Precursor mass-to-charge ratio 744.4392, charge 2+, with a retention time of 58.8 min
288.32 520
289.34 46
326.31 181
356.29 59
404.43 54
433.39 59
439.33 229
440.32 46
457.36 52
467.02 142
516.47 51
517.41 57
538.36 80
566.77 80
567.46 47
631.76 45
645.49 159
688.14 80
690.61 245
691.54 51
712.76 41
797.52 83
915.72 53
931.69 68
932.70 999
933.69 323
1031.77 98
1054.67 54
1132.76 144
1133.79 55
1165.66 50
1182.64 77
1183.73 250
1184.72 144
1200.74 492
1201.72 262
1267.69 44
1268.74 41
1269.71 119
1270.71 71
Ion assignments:
y2 288.32
b3 356.29
b4-H2O 439.33
b4 457.36
y5++ 467.02
y6++ 516.47
b5-H2O 538.36
y7++ 566.77
y8++ 631.76
y9++ 688.14
y5-NH3 915.72
y5 932.70
y5 iso1 933.69
y6 1031.77
y7 1132.76
y7 iso1 1133.79
b8-H2O 1182.64
b8-NH3 1183.73
b8-NH3 iso1 1184.72
b8 1200.74
b8 iso1 1201.72
Top candidate: (ac)-ALETVPK(itraq8)DLR (99%)
Formula: C59[13C]7H114N17[15N]O20; Theoretical neutral mass: 1486.8662 Da; Intensity explained: 74%; Observed mass: 1486.864 Da; Residues the ladder does not order: P6-D8, L9-R10

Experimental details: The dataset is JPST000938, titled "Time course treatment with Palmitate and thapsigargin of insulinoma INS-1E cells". Species of origin: Rattus rattus. Sample conditions: material: INS-1E insulinoma cells; strain: INS-1E. Digestion: trypsin. For these measurements the instrument was LTQ Orbitrap Velos and fragmentation was done by CID. Expect fragment mass errors of up to 0.5 m/z.